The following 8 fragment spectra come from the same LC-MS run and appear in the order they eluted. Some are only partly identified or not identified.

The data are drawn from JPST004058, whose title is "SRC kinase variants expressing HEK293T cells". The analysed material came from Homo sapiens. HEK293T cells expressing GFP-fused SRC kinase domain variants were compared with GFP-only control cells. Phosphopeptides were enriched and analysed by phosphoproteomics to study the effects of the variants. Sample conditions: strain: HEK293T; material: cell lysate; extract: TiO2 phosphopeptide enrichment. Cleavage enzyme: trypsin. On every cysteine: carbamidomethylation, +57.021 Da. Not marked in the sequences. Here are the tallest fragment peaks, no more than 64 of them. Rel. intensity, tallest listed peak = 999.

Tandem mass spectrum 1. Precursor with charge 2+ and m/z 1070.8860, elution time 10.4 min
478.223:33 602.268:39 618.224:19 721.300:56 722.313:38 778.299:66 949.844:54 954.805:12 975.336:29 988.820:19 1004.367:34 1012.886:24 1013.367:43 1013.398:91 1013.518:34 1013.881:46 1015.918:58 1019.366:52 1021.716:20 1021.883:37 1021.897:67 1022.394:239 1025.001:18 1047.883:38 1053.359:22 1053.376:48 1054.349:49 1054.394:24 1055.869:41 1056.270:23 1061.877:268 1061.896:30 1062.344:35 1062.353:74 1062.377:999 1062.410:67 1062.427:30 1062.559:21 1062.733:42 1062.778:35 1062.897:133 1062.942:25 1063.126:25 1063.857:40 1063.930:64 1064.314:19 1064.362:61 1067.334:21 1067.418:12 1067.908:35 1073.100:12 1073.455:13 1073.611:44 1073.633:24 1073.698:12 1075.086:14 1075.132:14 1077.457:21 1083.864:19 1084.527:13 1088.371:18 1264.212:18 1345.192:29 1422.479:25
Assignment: unassigned

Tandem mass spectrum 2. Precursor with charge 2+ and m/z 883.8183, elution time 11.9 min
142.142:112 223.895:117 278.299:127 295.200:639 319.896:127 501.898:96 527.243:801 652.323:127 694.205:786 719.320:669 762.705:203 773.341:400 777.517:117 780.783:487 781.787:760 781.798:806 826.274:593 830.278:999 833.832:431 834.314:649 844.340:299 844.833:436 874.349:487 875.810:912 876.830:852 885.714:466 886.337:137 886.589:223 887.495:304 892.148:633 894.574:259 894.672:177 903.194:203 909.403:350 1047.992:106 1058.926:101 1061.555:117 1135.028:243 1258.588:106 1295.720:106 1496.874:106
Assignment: no reliable match

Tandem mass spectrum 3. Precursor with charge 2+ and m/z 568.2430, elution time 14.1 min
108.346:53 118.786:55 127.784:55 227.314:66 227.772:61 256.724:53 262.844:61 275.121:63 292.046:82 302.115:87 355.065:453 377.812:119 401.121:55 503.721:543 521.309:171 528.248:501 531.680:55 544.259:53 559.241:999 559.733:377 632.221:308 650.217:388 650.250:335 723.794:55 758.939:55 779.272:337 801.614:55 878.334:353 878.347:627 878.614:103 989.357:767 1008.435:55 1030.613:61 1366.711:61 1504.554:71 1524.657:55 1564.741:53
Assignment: EKVEY[Phospho]MEK
Match probability: 0.45
Other contenders: another sequence or form (confidence 0.55)
Peaks accounted for:
650.217: y4
779.272: y5
878.334: y6
503.721: y7²⁺
989.357: b7
632.221: y4-H2O
559.241: precursor-H2O²⁺
559.733: precursor-NH3²⁺

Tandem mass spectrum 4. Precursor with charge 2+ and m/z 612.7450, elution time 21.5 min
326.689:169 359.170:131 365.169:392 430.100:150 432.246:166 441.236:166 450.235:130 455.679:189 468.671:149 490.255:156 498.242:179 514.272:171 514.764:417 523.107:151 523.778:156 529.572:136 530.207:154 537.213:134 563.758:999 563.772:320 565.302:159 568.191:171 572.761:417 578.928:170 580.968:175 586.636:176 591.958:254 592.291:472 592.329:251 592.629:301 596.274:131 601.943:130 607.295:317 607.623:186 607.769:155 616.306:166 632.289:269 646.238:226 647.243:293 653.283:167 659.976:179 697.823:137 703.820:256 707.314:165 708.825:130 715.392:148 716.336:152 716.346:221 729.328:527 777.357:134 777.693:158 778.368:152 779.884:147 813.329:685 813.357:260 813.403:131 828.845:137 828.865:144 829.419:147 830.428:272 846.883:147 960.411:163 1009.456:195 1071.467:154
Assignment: unknown

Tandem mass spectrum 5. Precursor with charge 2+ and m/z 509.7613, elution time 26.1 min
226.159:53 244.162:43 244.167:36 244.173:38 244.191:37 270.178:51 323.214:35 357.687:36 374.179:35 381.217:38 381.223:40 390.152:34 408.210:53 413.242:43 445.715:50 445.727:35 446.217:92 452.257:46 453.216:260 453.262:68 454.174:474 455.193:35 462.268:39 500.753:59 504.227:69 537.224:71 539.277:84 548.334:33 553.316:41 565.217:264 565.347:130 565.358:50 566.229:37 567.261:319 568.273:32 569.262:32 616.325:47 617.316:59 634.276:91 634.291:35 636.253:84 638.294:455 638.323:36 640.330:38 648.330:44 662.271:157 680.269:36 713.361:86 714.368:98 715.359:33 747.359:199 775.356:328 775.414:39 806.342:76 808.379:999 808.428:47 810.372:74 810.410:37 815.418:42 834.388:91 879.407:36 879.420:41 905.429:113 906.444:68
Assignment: unknown

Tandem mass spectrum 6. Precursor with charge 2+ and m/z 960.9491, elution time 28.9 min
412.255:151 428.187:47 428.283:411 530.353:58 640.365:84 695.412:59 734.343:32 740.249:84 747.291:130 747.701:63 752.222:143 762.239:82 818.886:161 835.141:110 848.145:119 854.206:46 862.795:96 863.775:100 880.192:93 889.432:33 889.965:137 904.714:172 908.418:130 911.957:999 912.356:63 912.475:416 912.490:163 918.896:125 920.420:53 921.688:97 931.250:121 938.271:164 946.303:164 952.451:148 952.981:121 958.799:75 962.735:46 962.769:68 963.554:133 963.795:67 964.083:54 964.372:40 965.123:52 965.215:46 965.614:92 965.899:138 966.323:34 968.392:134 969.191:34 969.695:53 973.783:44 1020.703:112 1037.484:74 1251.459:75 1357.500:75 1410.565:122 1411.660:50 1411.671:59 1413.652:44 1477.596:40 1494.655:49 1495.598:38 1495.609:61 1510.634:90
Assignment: no peptide assigned

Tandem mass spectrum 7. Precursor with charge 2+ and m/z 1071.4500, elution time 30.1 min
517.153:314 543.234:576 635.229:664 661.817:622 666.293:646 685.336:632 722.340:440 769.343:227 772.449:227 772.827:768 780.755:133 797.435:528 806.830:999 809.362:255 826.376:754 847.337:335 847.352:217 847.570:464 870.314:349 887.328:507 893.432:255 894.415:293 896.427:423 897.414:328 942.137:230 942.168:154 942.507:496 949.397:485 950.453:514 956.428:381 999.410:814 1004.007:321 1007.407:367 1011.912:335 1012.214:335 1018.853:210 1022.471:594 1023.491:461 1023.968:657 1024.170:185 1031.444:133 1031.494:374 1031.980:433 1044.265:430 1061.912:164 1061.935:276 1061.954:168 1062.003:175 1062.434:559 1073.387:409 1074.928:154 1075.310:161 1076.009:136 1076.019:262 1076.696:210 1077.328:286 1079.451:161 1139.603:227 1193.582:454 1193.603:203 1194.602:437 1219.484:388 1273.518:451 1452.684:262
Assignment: unassigned

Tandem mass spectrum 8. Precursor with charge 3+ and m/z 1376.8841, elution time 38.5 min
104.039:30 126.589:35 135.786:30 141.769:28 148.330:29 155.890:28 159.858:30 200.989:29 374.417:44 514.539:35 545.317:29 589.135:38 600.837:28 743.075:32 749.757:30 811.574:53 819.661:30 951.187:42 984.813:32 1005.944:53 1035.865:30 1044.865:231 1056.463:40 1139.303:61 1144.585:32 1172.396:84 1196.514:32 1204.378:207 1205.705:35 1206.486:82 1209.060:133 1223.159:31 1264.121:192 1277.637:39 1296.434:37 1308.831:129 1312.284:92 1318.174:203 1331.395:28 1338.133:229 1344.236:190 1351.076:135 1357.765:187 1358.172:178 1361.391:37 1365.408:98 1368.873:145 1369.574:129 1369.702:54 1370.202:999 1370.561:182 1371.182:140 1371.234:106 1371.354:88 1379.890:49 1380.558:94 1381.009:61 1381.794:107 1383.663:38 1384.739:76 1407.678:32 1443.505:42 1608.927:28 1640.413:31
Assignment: not identified